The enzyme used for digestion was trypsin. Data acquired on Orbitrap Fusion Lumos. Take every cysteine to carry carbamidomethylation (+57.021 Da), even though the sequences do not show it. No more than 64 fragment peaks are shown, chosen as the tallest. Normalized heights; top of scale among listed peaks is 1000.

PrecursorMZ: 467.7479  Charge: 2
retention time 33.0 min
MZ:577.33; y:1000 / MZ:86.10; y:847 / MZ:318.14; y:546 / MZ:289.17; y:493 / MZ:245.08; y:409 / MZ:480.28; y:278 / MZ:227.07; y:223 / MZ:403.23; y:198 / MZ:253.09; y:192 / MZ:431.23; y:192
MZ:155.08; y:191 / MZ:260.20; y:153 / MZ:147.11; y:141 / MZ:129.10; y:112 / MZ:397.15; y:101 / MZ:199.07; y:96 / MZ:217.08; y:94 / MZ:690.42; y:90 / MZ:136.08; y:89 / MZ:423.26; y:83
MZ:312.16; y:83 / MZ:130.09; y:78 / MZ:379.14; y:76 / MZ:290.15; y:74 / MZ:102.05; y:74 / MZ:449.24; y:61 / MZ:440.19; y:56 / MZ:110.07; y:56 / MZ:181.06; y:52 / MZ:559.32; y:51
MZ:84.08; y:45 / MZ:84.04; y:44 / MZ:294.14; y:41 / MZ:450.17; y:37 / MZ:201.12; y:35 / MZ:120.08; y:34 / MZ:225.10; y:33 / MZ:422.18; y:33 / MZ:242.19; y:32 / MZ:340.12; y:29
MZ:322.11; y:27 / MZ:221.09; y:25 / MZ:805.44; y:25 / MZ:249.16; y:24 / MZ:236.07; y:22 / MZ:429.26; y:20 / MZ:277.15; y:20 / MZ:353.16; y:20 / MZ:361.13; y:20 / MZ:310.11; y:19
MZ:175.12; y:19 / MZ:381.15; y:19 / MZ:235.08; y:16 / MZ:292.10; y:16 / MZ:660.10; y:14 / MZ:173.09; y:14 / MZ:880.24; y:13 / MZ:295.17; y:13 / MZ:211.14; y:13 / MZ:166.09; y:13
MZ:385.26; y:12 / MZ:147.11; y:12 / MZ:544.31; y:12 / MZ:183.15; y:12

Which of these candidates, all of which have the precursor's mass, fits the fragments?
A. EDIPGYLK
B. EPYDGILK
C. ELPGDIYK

Answer: A
The counts of b and y ions that match are 9 for A, 4 for B and 4 for C.

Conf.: near certain
Annotated peaks:
mz,ion
84.04,Imm-E-H2O
84.08,Imm-K-NH3
86.10,Imm-L/I
102.05,a1
129.10,y1-H2O
130.09,y1-NH3
136.08,Imm-Y
147.11,y1
155.08,internal PG
183.15,internal IP-CO
211.14,internal IP
217.08,a2
221.09,internal GY
227.07,b2-H2O
242.19,y2-H2O
245.08,b2
249.16,internal YL-CO
260.20,y2
277.15,internal YL
289.17,y5(2+)
318.14,internal PGY
423.26,y3
431.23,internal IPGY
480.28,y4
577.33,y5
690.42,y6
805.44,y7